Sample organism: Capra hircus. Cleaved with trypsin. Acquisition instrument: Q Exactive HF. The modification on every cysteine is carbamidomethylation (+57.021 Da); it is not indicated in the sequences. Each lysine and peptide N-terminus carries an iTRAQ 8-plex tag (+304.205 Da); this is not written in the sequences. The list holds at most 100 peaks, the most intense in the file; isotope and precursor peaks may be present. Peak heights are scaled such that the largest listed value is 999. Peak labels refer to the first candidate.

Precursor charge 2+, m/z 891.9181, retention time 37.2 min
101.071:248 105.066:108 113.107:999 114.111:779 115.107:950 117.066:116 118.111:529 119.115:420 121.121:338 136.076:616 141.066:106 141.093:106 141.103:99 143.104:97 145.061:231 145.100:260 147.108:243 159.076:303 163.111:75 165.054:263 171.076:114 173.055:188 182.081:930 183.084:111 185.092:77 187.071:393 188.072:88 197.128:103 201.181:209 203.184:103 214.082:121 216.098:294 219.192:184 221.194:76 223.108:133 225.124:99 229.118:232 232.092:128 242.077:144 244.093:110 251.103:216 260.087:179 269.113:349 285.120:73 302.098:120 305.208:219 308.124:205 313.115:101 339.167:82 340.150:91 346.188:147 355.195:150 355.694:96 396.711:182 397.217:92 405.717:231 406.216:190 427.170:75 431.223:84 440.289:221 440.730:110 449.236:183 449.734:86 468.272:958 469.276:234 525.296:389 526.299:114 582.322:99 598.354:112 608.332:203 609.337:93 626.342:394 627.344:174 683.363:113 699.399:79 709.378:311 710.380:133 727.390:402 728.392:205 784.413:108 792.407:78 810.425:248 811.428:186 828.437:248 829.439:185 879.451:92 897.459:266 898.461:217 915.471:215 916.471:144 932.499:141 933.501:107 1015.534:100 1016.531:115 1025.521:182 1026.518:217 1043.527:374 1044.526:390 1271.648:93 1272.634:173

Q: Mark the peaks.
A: 182.081 [y1] | 269.113 [y2] | 468.272 [b1] | 525.296 [b2] | 626.342 [b3] | 727.390 [b4] | 828.437 [b5] | 915.471 [b6] | 1043.527 [b7] | 1271.648 [b9] | 251.103 [y2-H2O] | 308.124 [y3-H2O] | 608.332 [b3-H2O] | 709.378 [b4-H2O] | 810.425 [b5-H2O] | 897.459 [b6-H2O] | 1025.521 [b7-H2O] | 598.354 [a3] | 699.399 [a4] | 1015.534 [a7] | 117.066 [internal GS-CO] | 141.066 [internal GT-H2O] | 145.061 [internal GS] | 159.076 [internal GT] | 173.055 [internal DG] | 187.071 [internal DA] | 216.098 [internal SQ] | 229.118 [internal LD] | 242.077 [internal DGS-H2O] | 244.093 [internal ADG] | 260.087 [internal DGS] | 302.098 [internal DAD] | 101.071 [immonium Q] | 136.076 [immonium Y] | 113.107 [tag reporter] | 114.111 [tag reporter] | 115.107 [tag reporter] | 118.111 [tag reporter] | 119.115 [tag reporter] | 121.121 [tag reporter] | 183.084 [y1 M+1] | 469.276 [b1 M+1] | 526.299 [b2 M+1] | 609.337 [b3-H2O M+1] | 627.344 [b3 M+1] | 710.380 [b4-H2O M+1] | 728.392 [b4 M+1] | 811.428 [b5-H2O M+1] | 829.439 [b5 M+1] | 898.461 [b6-H2O M+1] | 916.471 [b6 M+1] | 1016.531 [a7 M+1] | 1026.518 [b7-H2O M+1] | 1044.526 [b7 M+1]

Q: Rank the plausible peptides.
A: YGTTTSQLDADGSY 99%

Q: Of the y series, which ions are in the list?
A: y1 and y2.

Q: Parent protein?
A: Ig-like domain-containing protein (A0A452F0Q0), residues 243 to 256; the same sequence is also encoded elsewhere (other genes: 1).

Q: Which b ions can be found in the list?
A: b1, b2, b3, b4, b5, b6, b7 and b9.